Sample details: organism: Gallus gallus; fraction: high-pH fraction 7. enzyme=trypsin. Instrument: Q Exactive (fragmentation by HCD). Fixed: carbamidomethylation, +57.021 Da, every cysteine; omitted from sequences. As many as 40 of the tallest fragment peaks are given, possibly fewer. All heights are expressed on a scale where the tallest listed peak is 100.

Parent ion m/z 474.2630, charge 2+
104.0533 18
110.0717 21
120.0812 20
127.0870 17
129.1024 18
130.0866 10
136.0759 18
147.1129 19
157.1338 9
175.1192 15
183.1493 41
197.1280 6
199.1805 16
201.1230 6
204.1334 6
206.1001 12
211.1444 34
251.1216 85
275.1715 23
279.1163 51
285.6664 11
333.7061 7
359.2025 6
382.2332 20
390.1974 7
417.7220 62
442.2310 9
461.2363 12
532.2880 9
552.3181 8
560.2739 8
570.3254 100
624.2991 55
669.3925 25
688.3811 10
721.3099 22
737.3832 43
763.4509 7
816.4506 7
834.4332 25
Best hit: IPLYADAGK
Conf.: 99%
Alternative assignments: none close
Chemical formula: C44H70N10O13
Calculated mass: 946.5124 Da
Bond coverage: 8 of 8
Protein: inorganic diphosphatase (PPA1, A0A8V0ZLD1)
Protein positions: 35-43
Organism: Gallus gallus
Observed mass: 946.511 Da
Termini: one end was not made by the enzyme
Residues whose order the peaks leave open: none
Ions assigned: {"417.7220": "y8^2", "624.2991": "y6", "737.3832": "y7", "183.1493": "a2", "211.1444": "b2", "834.4332": "y8", "275.1715": "y3", "147.1129": "y1", "129.1024": "y1-H2O", "136.0759": "imm Y", "461.2363": "y5", "130.0866": "y1-NH3", "560.2739": "internal-PLYAD", "390.1974": "y4", "204.1334": "y2"}